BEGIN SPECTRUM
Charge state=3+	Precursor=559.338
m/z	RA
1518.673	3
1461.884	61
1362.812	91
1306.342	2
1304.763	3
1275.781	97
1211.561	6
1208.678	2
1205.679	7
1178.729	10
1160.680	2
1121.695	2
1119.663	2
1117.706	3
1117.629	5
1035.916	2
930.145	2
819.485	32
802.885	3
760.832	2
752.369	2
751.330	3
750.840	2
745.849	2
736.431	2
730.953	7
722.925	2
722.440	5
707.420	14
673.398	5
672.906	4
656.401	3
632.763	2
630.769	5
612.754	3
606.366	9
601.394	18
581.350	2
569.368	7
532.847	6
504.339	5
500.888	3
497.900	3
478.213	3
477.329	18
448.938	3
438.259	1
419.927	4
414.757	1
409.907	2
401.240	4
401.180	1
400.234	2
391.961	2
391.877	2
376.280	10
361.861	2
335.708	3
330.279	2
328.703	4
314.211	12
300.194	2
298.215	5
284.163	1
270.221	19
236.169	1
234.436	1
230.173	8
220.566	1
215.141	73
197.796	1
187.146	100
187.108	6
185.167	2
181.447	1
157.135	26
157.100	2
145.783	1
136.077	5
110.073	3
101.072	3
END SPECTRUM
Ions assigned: 376.280 is y1 +K(+229.16), 477.329 is y2 +T, 707.420 is y4 +TE, 532.847 is y5++ +K(+229.16), 1178.729 is y6 +N, 1275.781 is y7 +P, 1362.812 is y8 +S, 1461.884 is y9 +V, 215.141 is b2 +TL, 314.211 is b3 +V, 401.240 is b4 +S, 581.350 is y6-NH3++, 672.906 is y8-H2O++, 673.398 is y8-NH3++, 722.440 is y9-H2O++, 187.146 is a2, 187.108 is internal VS, 284.163 is internal VSP, 300.194 is internal LVS, 569.368 is internal PNK(+229.16), 656.401 is internal SPNK(+229.16), 230.173 is whole tag
Suggested sequence: TLVSPNK(+229.16)TETK(+229.16) [0.99]
Modified residues: a TMT 6/10/11-plex tag on K7 and a TMT 6/10/11-plex tag on K11
Explained intensity: 69%
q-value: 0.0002
Precursor neutral mass: 1674.992 Da

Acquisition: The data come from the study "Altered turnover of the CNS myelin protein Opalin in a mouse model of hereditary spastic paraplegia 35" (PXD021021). The sample material stems from Mus musculus. The sample: material: brain myelin; mixed conditions: wild type and FA2H knockout at 6, 13 and 17 months. The proteins underwent trypsin digestion. Measurements were performed with LTQ Orbitrap Velos as the instrument. Note that fragments of known charge are reported as if singly charged.